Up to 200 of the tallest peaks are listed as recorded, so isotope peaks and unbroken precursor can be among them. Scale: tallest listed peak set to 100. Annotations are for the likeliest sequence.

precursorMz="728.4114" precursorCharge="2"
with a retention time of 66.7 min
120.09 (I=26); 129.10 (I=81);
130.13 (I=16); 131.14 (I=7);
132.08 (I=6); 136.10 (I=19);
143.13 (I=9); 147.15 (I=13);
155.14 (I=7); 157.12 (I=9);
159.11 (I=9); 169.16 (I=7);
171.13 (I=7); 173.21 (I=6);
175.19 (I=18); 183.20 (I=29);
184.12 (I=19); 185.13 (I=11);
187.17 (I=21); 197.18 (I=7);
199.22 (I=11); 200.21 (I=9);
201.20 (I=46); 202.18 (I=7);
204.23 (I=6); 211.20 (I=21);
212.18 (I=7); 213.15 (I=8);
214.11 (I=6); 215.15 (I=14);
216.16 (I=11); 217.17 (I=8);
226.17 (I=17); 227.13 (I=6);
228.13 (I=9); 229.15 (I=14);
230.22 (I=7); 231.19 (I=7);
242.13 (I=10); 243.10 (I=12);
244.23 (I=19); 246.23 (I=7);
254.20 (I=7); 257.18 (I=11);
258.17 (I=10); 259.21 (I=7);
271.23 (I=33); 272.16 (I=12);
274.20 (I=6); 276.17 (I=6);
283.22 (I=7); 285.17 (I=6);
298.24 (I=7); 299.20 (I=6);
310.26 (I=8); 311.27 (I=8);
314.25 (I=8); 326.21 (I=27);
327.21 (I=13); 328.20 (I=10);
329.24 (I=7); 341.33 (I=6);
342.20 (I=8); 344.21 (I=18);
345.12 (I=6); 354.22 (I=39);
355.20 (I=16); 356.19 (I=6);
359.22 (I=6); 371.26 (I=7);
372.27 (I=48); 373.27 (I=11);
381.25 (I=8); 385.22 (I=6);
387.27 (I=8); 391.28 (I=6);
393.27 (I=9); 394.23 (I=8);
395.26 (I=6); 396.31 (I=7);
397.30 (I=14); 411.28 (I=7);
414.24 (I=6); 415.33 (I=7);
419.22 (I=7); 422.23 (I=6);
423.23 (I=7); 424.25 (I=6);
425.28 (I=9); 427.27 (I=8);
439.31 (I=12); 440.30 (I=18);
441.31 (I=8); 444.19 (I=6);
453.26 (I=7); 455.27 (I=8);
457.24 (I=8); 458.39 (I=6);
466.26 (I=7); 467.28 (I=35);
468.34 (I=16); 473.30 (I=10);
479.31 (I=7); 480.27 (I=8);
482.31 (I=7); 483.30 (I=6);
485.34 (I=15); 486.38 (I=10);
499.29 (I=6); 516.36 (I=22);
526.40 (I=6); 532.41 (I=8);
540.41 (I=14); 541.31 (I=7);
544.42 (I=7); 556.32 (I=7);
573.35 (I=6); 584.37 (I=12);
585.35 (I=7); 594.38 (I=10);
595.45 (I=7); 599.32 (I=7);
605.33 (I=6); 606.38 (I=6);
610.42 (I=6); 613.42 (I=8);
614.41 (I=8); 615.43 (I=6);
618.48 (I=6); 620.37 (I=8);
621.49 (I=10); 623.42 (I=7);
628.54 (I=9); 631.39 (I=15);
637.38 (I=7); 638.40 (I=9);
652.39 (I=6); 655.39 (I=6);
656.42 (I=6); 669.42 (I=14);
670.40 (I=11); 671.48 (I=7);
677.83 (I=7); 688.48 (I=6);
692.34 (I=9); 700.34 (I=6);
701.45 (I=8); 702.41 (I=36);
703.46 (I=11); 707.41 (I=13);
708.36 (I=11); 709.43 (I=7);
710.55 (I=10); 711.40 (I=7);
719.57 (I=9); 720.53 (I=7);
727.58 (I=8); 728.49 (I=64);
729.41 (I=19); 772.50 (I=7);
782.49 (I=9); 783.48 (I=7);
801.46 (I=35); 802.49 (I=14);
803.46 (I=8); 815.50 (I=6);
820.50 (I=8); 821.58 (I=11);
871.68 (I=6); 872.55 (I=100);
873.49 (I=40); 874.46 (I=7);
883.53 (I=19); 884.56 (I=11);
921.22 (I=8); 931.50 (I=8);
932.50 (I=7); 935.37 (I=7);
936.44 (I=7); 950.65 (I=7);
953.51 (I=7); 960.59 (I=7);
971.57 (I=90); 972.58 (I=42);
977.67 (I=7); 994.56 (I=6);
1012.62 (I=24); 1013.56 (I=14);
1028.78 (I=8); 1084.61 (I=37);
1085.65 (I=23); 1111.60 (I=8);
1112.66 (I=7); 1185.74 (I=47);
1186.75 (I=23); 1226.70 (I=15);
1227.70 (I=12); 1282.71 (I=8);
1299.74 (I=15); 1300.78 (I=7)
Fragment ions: a1 = 129.10 | b1 = 157.12 | y1 = 175.19 | a2 = 243.10 | b2-17 = 254.20 | y2-17 = 257.18 | b2 = 271.23 | y2 = 274.20 | a3 = 344.21 | b3-18 = 354.22 | b3 = 372.27 | b3 13C = 373.27 | y3 = 387.27 | b4-18 = 467.28 | b4 = 485.34 | y4-17 = 499.29 | y4 = 516.36 | b5 = 584.37 | y5-18 = 613.42 | y5 = 631.39 | b6-18 = 637.38 | b6-17 = 638.40 | b6 = 655.39 | y6 = 702.41 | y6 13C = 703.46 | prec-18^2 = 719.57 | y7 = 801.46 | y7 13C = 802.49 | y8 = 872.55 | y8 13C = 873.49 | y9 = 971.57 | y9 13C = 972.58 | y10 = 1084.61 | y10 13C = 1085.65 | y11 = 1185.74 | y11 13C = 1186.75 | y12-17 = 1282.71 | y12 = 1299.74 | y12 13C = 1300.78
Candidate sequences:
- [+57.0215]-VNTLVAVADELVR | probable
Modified residues: carbamidomethylation on the N-terminus
Chemical formula: C63H110N18O21
Precursor error: -0.7 ppm
Matched intensity: 38%
Backbone bonds with an ion: 12 of 12
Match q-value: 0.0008

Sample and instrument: The sample was prepared from Exaiptasia diaphana. Conditions of this sample: material: host tissue fraction (symbionts removed). Enzymatic digestion was performed using trypsin. The peptide ions were fragmented by HCD; the mass spectrometer was Orbitrap Fusion Lumos. MS2 resolution: low (0.5 m/z tolerance).